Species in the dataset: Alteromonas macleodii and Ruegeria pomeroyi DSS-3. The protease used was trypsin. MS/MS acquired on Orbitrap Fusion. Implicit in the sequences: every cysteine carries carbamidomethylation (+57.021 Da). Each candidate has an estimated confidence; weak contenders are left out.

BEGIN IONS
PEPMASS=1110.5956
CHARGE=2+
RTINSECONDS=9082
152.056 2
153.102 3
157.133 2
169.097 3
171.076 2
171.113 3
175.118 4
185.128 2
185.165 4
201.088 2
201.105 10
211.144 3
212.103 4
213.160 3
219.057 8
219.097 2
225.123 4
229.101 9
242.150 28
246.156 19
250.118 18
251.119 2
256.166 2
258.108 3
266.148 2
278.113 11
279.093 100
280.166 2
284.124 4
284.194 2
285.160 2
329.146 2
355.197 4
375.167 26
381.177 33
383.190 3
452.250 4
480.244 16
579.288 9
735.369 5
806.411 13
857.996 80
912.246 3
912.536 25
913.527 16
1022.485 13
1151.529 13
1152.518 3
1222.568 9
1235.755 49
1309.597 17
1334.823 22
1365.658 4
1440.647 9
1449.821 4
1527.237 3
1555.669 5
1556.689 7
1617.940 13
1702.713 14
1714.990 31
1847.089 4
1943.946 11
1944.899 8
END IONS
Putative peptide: NYPMPPADVPLIPILRDWL
Confidence: 0.90
Molecular formula: C106H162N24O26S
Mass error: -2.1 ppm
Backbone bonds with an ion: 7 of 18
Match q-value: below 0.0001
From protein: 8-oxo-dGTP diphosphatase (mutT, Q5LWL5)
Protein's organism: Ruegeria pomeroyi
Observed mass: 2219.177 Da
Order not shown by the fragments: N1-Y2, P6-D8, P10-I12, P13-L19
Peak identities: 858.00 -> y15^2+, 1235.76 -> y10, 381.18 -> PPAD internal, 1714.99 -> y15, 375.17 -> b3, 912.54 -> y7, 1334.82 -> y11, 250.12 -> a2, 480.24 -> PPADV internal, 1617.94 -> y14, 278.11 -> b2, 284.12 -> PAD internal, 383.19 -> PADV internal, 266.15 -> PPA internal